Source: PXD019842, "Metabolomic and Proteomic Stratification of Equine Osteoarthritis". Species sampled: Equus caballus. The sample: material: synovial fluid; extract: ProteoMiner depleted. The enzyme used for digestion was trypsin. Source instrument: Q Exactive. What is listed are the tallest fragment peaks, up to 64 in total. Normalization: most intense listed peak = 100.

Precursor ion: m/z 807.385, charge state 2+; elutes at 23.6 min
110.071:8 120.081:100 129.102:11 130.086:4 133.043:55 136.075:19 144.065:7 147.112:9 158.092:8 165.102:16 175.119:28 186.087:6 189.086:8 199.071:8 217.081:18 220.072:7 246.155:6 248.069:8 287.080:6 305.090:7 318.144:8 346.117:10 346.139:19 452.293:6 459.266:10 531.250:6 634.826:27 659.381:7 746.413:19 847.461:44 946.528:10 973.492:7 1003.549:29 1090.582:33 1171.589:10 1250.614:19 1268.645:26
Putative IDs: {"DTFC(cam)SGVTSTVNVAR": "99%"}
Modifications: carbamidomethylation on C4
Calculated mass: 1612.7515 Da
Backbone bonds with an ion: 11 of 14
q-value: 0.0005
From protein: Perilipin-4 (PLIN4, A0A3Q2LFC7)
Neutral mass: 1612.755 Da
Order not shown by the fragments: D1-T2, T10-V11, N12-V13
Annotated peaks: 120.08 [immonium F], 133.04 [immonium C(cam)], 847.46 [y8], 1090.58 [y11], 1003.55 [y10], 175.12 [y1], 1250.61 [y12], 346.14 [b3-H2O], 746.41 [y7], 217.08 [b2], 459.27 [y4], 946.53 [y9], 199.07 [b2-H2O], 189.09 [a2], 158.09 [y1-NH3], 248.07 [internal-C(cam)S], 220.07 [internal-C(cam)S-CO], 659.38 [y6], 305.09 [internal-C(cam)SG], 246.16 [y2], 287.08 [internal-C(cam)SG-H2O]